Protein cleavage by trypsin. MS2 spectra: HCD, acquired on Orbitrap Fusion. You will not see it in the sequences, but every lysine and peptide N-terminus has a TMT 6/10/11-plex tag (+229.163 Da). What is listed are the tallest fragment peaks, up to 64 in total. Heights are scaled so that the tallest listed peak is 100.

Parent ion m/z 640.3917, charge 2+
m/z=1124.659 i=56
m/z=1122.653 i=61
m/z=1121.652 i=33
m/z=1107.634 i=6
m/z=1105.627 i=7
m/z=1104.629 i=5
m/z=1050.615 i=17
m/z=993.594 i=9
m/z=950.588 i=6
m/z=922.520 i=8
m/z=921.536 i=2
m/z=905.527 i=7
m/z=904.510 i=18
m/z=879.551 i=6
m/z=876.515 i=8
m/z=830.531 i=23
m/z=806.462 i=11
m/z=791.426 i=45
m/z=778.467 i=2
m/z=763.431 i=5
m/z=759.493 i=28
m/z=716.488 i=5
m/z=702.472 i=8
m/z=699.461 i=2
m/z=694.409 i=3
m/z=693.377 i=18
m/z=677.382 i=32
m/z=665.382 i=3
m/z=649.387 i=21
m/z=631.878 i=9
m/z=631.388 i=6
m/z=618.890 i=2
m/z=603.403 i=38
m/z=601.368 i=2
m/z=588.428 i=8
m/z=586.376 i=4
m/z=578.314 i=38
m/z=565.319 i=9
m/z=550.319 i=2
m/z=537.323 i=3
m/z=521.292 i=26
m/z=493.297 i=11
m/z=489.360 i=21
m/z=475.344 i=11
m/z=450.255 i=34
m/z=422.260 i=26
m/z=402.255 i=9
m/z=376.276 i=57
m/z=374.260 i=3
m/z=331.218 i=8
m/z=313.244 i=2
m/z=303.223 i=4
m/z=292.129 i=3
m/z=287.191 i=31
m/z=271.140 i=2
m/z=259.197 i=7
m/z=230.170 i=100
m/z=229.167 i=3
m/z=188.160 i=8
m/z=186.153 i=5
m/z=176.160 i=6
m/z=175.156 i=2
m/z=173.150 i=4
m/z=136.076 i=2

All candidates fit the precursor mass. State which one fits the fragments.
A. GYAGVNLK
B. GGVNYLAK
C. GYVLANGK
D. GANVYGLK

A. Matched b and y ions per candidate: 14 for A, 4 for B, 6 for C and 6 for D.

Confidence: firm
Labelled peaks:
y1 +K 376.276
y2 +L 489.360
y3 +N 603.403
y4 +V 702.472
y5 +G 759.493
y6 +A 830.531
y7 +Y 993.594
b1 +G 287.191
b2 +Y 450.255
b3 +A 521.292
b4 +G 578.314
b5 +V 677.382
b6 +N 791.426
b7 +L 904.510
y3-17 586.376
a1 259.197
a2 422.260
a3 493.297
a4 550.319
a5 649.387
a6 763.431
a7 876.515
precursor-18^2+ 631.388
precursor-17^2+ 631.878
internal GVN 271.140
internal YAG 292.129
imm(Y) 136.076
tag ion 230.170
Probable co-eluting peptide: TAYQIVK, charge 2, m/z 640.90; its peaks: b2 402.255, y2 475.344, b3 565.319, y3 588.428, b4 693.377, y4 716.488, b5 806.462, y5 879.551, b6 905.527, y6 950.588